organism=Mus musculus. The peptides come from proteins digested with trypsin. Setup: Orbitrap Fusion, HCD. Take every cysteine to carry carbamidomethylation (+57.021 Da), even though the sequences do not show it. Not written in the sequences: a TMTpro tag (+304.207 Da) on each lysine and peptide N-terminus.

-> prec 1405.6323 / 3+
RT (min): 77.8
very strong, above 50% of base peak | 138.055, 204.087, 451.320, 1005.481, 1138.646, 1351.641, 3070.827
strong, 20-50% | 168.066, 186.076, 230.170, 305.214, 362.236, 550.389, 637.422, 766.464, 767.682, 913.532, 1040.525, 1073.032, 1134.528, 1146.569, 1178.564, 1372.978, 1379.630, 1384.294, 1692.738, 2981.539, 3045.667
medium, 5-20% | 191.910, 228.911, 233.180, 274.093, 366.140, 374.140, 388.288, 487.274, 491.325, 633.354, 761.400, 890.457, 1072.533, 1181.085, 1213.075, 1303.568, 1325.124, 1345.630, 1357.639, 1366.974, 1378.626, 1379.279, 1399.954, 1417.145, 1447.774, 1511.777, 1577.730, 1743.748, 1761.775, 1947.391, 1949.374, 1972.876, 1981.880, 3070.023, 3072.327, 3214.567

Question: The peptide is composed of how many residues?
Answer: The peptide is 33 residues long.

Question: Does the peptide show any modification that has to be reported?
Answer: The answer is yes: phosphorylation on S15 and oxidation on M26.

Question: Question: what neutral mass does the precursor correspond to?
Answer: (m/z − 1.00728) × 3 = 4213.875 Da.

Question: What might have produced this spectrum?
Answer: GPSSQEDESGGLEDS[+79.9663]PDRGACSTPEM[+15.9949]PQFESVK
Assignment confidence: 0.98

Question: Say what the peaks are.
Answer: 305.214 cleaved tag, 362.236 b1+, 374.140 PEM[+15.9949] internal, 451.320 y1+, 550.389 y2+, 633.354 b4+, 637.422 y3+, 766.464 y4+, 890.457 b6+, 913.532 y5+, 1005.481 b7+, 1040.525 y16-CH4SO++, 1072.533 y16++, 1073.032 y16++ isotope, 1134.528 b8+, 1138.646 y7+, 1146.569 y18-CH4SO++, 1178.564 y18++, 1213.075 y19-H3PO4++, 1303.568 b23-H3PO4++, 1372.978 parent-H3PO4+++, 1384.294 parent-CH4SO+++, 1399.954 parent-NH3+++, 1447.774 y10-CH4SO+, 1511.777 y10+, 1577.730 b13+, 1761.775 b15-H3PO4+

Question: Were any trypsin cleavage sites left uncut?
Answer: Total missed: 1 (after R18).